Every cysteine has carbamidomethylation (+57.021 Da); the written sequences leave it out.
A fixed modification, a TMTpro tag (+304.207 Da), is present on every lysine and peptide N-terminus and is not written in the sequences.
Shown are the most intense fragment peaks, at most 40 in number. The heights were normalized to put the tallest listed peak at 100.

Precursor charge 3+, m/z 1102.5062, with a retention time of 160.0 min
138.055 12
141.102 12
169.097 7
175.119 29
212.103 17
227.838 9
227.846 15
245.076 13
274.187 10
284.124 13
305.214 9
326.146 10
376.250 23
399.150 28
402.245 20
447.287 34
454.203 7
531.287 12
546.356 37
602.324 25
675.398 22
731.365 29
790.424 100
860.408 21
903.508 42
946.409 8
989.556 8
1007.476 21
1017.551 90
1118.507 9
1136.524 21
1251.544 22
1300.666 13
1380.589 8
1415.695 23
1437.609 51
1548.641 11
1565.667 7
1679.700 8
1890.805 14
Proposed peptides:
1. AAVEDINPADDPNNQGEDEFEEAEQVR, 99%
Calculated monoisotopic mass: 3304.4928 Da | Error: +1.2 ppm | Bonds covered: 23 of 26 | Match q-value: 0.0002 | Residues whose order the peaks leave open: P8-D10, P12-N13
Interpreted peaks: 790.42 is b5, 1017.55 is b7, 1437.61 is y12, 903.51 is b6, 546.36 is b3, 447.29 is b2, 731.37 is y6, 175.12 is y1, 399.15 is internal-PADD, 602.32 is y5, 1415.70 is b11, 376.25 is b1, 675.40 is b4, 1251.54 is y10, 860.41 is y7, 1007.48 is y8, 1136.52 is y9, 402.25 is y3, 212.10 is internal-NP, 1890.81 is y16, 1300.67 is b10, 284.12 is internal-PAD, 245.08 is internal-ED, 141.10 is internal-PA-28, 531.29 is y4, 1548.64 is y13-17, 326.15 is internal-PNN, 274.19 is y2, 1118.51 is y9-18, 305.21 is tag ion, 989.56 is a7, 1380.59 is y11, 1679.70 is y14, 454.20 is internal-PNNQ, 169.10 is internal-PA, 1565.67 is y13

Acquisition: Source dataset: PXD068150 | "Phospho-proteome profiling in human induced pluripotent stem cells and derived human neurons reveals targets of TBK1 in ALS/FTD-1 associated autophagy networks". The biological material was derived from Homo sapiens. Experimental condition: method: TMTpro 18-plex, Orbitrap HCD MS2. The peptides come from proteins digested with trypsin. Fragmentation by HCD.